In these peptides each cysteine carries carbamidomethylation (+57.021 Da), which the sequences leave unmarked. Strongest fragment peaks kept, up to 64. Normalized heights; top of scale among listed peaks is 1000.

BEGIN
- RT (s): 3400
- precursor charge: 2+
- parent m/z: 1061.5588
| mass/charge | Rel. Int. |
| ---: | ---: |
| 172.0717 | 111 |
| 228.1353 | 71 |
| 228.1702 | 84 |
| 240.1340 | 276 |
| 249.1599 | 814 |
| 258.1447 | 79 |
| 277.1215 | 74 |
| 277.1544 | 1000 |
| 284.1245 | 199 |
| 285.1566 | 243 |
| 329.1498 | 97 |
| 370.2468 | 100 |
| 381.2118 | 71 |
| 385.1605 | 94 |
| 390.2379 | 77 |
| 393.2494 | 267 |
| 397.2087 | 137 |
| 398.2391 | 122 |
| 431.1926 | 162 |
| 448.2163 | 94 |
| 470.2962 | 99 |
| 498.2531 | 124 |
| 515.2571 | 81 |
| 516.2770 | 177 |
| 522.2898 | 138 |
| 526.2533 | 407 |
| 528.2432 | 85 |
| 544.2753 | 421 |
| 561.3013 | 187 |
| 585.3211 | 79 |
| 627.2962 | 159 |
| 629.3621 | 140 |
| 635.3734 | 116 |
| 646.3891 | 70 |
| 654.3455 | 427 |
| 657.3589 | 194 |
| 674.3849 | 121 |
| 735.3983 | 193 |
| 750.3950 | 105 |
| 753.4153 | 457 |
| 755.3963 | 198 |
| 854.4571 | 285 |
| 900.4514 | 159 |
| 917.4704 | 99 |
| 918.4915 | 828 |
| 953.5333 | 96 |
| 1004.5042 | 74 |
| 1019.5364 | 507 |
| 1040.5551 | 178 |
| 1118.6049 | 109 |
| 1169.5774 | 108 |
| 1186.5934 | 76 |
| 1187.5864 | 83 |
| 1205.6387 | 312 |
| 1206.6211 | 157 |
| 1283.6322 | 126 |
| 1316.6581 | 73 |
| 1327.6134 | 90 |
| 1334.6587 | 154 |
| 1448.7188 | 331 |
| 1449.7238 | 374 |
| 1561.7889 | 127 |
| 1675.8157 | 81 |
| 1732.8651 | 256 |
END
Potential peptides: {"LYIGNLNESVTPADLEKVF": 0.99}
Monoisotopic mass: 2121.0994 Da | Error: +1.7 ppm | Backbone bonds with an ion: 12 of 18 | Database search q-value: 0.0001 | Species: Homo sapiens | Cleavage: one end was not made by the enzyme
Ions assigned: 172.0717 GN internal; 228.1353 NL internal; 228.1702 KV internal; 240.1340 EK-H2O internal; 249.1599 a(2); 258.1447 EK internal; 277.1544 b(2); 284.1245 PAD internal; 285.1566 IGN internal; 390.2379 b(3); 393.2494 y(3); 397.2087 PADL internal; 398.2391 IGNL internal; 448.2163 YIGN internal; 470.2962 LEKV internal; 522.2898 y(4); 544.2753 b(5)-NH3; 561.3013 b(5); 635.3734 y(5); 646.3891 a(6); 654.3455 PADLEK internal; 657.3589 b(6)-NH3; 674.3849 b(6); 750.3950 y(6); 900.4514 b(8)-NH3; 917.4704 b(8); 918.4915 y(8); 1004.5042 b(9); 1019.5364 y(9); 1118.6049 y(10); 1186.5934 b(11)-H2O; 1187.5864 b(11)-NH3; 1205.6387 y(11); 1316.6581 y(12)-H2O; 1448.7188 y(13); 1449.7238 y(13) iso1; 1561.7889 y(14); 1732.8651 y(16)

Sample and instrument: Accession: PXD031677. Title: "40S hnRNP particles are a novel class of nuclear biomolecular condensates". Source species: Homo sapiens. Digested with trypsin.